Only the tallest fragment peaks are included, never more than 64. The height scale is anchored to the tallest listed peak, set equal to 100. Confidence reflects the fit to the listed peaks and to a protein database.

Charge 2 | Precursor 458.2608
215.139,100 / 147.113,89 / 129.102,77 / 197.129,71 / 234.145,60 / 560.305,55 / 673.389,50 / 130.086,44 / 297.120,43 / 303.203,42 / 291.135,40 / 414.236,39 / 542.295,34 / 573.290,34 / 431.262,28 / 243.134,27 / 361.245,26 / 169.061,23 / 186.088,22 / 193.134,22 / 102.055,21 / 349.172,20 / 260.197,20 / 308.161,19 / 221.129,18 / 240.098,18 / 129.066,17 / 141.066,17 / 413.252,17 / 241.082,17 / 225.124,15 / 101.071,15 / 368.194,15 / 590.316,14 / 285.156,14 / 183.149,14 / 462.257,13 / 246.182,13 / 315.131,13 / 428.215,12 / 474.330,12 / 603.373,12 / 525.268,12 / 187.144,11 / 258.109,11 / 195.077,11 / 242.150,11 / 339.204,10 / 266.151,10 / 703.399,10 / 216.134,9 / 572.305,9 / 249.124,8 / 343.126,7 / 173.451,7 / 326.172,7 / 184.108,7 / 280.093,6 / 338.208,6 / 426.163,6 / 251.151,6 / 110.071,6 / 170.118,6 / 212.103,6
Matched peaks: 101.071 immonium Q; 102.055 a1; 129.102 y1-H2O; 130.086 y1-NH3; 147.113 y1; 215.139 a2; 216.134 y4^2; 225.124 b2-H2O; 243.134 b2; 246.182 y2; 285.156 int. QGV; 297.120 int. EQG-H2O; 303.203 y3; 315.131 int. EQG; 338.208 b3-H2O; 413.252 y4-H2O; 414.236 y4-NH3; 428.215 int. LEQG; 431.262 y4; 542.295 y5-H2O; 560.305 y5; 673.389 y6
Sequences that fit:
- ELLEQGVK [99%]
Mods: none; Monoisotopic mass: 914.5073 Da; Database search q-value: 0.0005; From protein: Glutamine--fructose-6-phosphate aminotransferase [isomerizing] (glmS, Q8RG65); Species: Fusobacterium nucleatum; Measured neutral mass: 914.507 Da
Probable co-eluting peptide: NPLQLDSK, 2+, precursor 457.75. Ions: 212.103 b2; 234.145 y2; 349.172 y3; 462.257 y4; 590.316 y5; 703.399 y6

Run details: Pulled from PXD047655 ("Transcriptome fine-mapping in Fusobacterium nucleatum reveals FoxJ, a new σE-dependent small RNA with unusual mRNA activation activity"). The sample under study is from Fusobacterium nucleatum subsp. nucleatum ATCC 23726. Recorded for this sample: strain: ATCC 23726; material: cells; genome: NZ_CP028109.1. Proteolytic enzyme: trypsin. The peptide ions were fragmented by HCD; the mass spectrometer was Orbitrap Fusion.